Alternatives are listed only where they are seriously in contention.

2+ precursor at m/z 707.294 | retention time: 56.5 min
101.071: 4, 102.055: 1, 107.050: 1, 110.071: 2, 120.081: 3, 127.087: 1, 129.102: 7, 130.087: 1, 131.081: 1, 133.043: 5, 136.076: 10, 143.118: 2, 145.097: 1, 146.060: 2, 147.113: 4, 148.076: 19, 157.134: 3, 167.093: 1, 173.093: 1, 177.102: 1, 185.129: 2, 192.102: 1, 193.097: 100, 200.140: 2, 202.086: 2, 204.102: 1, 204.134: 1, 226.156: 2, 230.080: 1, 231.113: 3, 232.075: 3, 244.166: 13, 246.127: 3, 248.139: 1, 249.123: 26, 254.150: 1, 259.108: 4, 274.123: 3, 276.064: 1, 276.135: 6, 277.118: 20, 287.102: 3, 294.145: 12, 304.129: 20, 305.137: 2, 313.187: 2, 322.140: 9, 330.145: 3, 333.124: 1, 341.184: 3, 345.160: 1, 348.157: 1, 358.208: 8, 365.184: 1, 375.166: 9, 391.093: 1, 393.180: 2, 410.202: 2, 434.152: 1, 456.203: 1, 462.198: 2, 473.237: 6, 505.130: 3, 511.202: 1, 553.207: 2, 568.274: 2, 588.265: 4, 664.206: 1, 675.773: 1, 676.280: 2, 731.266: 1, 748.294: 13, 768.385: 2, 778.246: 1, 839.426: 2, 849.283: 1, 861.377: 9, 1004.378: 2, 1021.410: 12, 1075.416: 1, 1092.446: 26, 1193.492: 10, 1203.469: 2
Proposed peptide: (cam)-YTAC(cam)LC(cam)DDNPK
ID confidence: good
Runners-up: none
Molecular formula: C57H88N16O22S2
Backbone bonds with an ion: 10 of 10
Order not shown by the fragments: none
Assignments: 147.11 y1; 244.17 y2; 358.21 y3; 473.24 y4; 588.27 y5; 748.29 y6; 861.38 y7; 1021.41 y8; 511.20 y8++; 1092.45 y9; 1193.49 y10; 322.14 b2; 393.18 b3; 553.21 b4; 129.10 y1-H2O; 130.09 y1-NH3; 226.16 y2-H2O; 341.18 y3-NH3; 731.27 y6-NH3; 1004.38 y8-NH3; 1075.42 y9-NH3; 304.13 b2-H2O; 375.17 b3-H2O; 193.10 a1; 294.15 a2; 365.18 a3; 145.10 internal TA-CO; 173.09 internal TA; 232.08 internal AC(cam); 246.13 internal C(cam)L-CO; 274.12 internal C(cam)L; 276.06 internal C(cam)D; 333.12 internal TAC(cam); 345.16 internal AC(cam)L; 391.09 internal C(cam)DD; 434.15 internal C(cam)LC(cam); 133.04 immonium C(cam); 136.08 immonium Y

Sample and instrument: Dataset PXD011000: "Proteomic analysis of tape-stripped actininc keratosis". The sample was obtained from Homo sapiens. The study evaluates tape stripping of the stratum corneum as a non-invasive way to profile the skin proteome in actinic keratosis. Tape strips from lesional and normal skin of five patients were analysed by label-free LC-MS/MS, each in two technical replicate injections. Experimental condition: material: skin stratum corneum (tape strip); clinical group: actinic keratosis lesion. Protease used: trypsin. Spectra were acquired by HCD fragmentation; the instrument was Q Exactive.